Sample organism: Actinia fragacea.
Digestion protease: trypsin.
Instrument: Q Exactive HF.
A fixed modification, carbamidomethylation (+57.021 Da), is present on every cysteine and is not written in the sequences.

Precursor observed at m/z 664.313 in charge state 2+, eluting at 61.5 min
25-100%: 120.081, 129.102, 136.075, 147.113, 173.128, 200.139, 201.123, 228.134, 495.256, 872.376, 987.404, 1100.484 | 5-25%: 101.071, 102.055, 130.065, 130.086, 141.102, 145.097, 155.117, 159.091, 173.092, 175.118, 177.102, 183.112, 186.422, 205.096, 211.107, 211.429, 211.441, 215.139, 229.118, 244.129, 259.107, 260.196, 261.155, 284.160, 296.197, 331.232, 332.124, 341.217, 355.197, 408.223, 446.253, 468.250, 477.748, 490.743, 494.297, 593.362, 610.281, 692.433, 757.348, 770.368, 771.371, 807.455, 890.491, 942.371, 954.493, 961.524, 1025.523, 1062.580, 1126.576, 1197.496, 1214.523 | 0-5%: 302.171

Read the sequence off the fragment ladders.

A neutral mass of 1326.611 Da follows from the precursor at m/z 664.313 with charge 2+.

The y ions, taken from the C-terminus, build up from water plus a proton (19.018):
y1 147.113: +128.095 = K
y2 261.155: +114.042 = N
y3 408.223: +147.068 = F
y4 495.256: +87.033 = S
y5 610.281: +115.025 = D
y6 757.348: +147.067 = F
y7 872.376: +115.028 = D
y8 987.404: +115.028 = D
y9 1100.484: +113.080 = L/I
y10 1214.523: +114.039 = N
Last y ion to MH+: 113.10 = L/I

b series from the N-terminal end, starting value H+ (1.007):
b2 228.134: +227.127 = a gap that fits A + R, or L/I + N, or Q + V (order open)
b3 341.217: +113.083 = L/I

Assigned peptide INLDDFDSFNK, theoretical mass 1326.609 Da. The ladders do not distinguish L from I.

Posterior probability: 0.99
Assigned peaks: F immonium at 120.081, y_1-H2O at 129.102, y_1-NH3 at 130.086, y_1 at 147.113, a_2 at 200.139, internal LD-CO at 201.123, b_2-NH3 at 211.107, b_2 at 228.134, internal LD at 229.118, y_2-NH3 at 244.129, y_2 at 261.155, b_3 at 341.217, y_3 at 408.223, y_4 at 495.256, y_5 at 610.281, y_6 at 757.348, y_7 at 872.376, y_8 at 987.404, y_9 at 1100.484, y_10-NH3 at 1197.496, y_10 at 1214.523